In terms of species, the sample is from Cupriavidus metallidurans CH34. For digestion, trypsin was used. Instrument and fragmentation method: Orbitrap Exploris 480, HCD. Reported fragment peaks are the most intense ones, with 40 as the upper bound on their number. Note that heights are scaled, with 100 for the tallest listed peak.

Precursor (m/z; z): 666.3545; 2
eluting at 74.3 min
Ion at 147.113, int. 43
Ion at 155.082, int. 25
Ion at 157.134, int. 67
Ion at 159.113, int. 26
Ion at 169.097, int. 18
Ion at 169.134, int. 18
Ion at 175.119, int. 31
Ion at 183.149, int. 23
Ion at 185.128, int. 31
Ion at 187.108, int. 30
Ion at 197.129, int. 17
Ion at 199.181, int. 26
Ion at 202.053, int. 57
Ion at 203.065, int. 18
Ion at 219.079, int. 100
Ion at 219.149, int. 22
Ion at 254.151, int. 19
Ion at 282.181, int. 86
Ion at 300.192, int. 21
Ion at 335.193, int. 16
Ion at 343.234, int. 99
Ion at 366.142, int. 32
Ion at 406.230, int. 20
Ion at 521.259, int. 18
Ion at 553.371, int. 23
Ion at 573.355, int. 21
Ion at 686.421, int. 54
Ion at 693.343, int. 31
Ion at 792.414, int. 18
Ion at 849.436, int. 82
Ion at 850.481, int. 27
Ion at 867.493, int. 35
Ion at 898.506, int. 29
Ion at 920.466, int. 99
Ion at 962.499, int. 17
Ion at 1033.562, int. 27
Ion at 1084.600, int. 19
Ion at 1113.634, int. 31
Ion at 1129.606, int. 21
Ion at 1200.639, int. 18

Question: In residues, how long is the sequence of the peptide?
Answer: It has 12 residues.

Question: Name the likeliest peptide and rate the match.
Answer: AM(+15.99)FVEANPIPVK
How sure: 0.99

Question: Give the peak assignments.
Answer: 147.113: y1, 343.234: y3, 553.371: y5, 867.493: y8, 1113.634: y10, 219.079: b2, 155.082: b2-CH4SO
Probable co-eluting peptide: VSLIAGVTADATSK, 2+, precursor 666.87. Ions: 187.108: b2, 300.192: b3, 335.193: y3, 406.230: y4, 521.259: y5, 693.343: y7, 792.414: y8, 849.436: y9, 920.466: y10